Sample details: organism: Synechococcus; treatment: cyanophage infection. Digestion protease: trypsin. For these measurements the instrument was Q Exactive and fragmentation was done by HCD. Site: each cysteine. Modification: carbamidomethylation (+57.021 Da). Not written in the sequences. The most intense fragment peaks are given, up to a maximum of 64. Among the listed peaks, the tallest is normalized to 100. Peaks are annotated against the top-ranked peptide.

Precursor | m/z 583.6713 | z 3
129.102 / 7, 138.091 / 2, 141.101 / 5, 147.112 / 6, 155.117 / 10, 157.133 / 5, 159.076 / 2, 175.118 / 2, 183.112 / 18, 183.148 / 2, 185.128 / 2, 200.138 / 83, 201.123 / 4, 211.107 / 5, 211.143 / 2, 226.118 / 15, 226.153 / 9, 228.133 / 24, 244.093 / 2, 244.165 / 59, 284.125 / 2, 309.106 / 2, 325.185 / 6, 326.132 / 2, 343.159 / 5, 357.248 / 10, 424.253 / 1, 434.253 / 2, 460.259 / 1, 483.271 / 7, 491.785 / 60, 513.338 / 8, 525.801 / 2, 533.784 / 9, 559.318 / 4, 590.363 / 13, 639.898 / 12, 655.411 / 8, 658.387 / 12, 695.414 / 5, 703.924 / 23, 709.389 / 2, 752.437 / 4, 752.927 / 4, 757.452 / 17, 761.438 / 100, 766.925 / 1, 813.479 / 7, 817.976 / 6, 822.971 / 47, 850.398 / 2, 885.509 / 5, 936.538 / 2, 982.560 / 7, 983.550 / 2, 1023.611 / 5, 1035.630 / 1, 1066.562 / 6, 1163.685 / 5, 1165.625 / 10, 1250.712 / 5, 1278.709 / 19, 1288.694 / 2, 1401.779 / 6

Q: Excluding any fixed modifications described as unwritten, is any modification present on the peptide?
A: No, none to report.

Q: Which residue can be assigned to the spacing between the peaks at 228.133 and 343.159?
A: Observed 115.026, residue mass 115.027, matched to aspartate (D).

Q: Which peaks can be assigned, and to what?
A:
147.112	y(1) +K
244.165	y(2) +P
357.248	y(3) +L
513.338	y(5) +GV
655.411	y(7) +AA
813.479	y(9) +SA
1023.611	y(11) +PI
590.363	y(12)^2+ +R
639.898	y(13)^2+ +V
703.924	y(14)^2+ +Q
761.438	y(15)^2+ +D
817.976	y(16)^2+ +L
228.133	b(2) +NL
343.159	b(3) +D
1165.625	b(11)
129.102	y(1)-H2O
226.153	y(2)-H2O
695.414	y(14)-NH3^2+
752.437	y(15)-H2O^2+
752.927	y(15)-NH3^2+
211.107	b(2)-NH3
326.132	b(3)-NH3
200.138	a(2)
159.076	internal SA
183.112	internal IS-H2O
183.148	internal PI-CO
201.123	internal IS
211.143	internal PI
244.093	internal DQ

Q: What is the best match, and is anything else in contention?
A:
1. NLDQVRPISAAAGVLPK	almost certain